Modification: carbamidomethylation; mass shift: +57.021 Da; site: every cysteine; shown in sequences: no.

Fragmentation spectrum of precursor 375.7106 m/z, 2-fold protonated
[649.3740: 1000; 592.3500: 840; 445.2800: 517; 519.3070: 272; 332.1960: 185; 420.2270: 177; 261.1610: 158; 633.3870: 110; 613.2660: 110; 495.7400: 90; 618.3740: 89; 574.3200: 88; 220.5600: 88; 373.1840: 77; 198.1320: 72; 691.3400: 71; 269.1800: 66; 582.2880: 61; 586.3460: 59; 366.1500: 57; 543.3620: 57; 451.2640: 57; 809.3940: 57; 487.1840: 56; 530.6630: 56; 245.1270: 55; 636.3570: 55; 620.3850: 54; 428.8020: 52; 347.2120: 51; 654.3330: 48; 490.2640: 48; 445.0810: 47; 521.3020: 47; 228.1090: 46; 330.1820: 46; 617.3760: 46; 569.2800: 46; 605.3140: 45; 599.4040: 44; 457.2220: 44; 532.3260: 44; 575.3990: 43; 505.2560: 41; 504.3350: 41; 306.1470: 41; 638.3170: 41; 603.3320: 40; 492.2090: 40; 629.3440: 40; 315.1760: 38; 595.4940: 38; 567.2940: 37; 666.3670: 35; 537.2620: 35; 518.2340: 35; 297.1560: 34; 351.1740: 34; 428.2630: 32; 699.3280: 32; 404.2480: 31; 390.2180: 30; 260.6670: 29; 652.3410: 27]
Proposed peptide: TGFLANK (0.98)
Monoisotopic mass: 749.4072 Da
Intensity explained: 45%
Cleavages seen: 5 of 6
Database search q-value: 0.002
Measured neutral mass: 749.407 Da
What each peak is: y6 649.3740, y5 592.3500, y4 445.2800, y3 332.1960, y2 261.1610, b3 306.1470

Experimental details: Sample species: Phytophthora nicotianae. Sample conditions: material: zoospore flagella membrane fraction; time: zoospore stage; medium: V8 liquid medium, then 2% water agar for 7 days, zoospores released in water; extract: membrane-enriched (Mem-PER), SDS-PAGE gel band in-gel tryptic digest. Digest: trypsin. The data come from timsTOF Pro.